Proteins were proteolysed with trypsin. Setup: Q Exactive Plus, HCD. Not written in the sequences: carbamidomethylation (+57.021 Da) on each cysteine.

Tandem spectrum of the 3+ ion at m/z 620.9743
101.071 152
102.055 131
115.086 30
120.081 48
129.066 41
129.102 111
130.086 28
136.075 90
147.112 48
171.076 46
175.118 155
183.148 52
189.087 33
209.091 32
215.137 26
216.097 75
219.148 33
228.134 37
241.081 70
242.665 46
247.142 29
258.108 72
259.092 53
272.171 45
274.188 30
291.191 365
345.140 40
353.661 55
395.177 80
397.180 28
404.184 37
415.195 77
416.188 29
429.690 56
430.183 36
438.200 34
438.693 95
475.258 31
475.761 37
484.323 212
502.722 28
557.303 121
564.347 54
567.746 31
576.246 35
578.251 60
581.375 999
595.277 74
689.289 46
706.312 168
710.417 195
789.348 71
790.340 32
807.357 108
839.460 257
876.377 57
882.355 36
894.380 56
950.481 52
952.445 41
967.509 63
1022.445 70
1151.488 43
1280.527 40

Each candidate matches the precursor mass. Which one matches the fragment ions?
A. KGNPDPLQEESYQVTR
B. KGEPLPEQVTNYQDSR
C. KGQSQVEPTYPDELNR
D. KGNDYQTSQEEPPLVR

D
Number of matched b and y ions: 1 for A, 1 for B, 1 for C and 21 for D.

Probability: 0.99
Fragment annotation:
* 175.12 = y1
* 274.19 = y2
* 484.32 = y4
* 242.67 = y4^2
* 581.38 = y5
* 291.19 = y5^2
* 710.42 = y6
* 839.46 = y7
* 967.51 = y8
* 415.20 = b4
* 578.25 = b5
* 706.31 = b6
* 353.66 = b6^2
* 807.36 = b7
* 404.18 = b7^2
* 894.38 = b8
* 1022.45 = b9
* 1151.49 = b10
* 576.25 = b10^2
* 1280.53 = b11
* 689.29 = b12^2
* 564.35 = y5-NH3
* 950.48 = y8-NH3
* 475.26 = y8-H2O^2
* 397.18 = b4-H2O
* 789.35 = b7-H2O
* 790.34 = b7-NH3
* 395.18 = b7-H2O^2
* 876.38 = b8-H2O
* 438.69 = b8-H2O^2
* 502.72 = b9-H2O^2
* 567.75 = b10-NH3^2
* 272.17 = a3
* 171.08 = int TS-H2O
* 189.09 = int TS
* 216.10 = int SQ
* 241.08 = int EE-H2O
* 258.11 = int QE
* 259.09 = int EE
* 345.14 = int SQE
* 101.07 = imm. Q
* 102.06 = imm. E
* 136.08 = imm. Y
* 475.76 = y8-H2O^2 iso1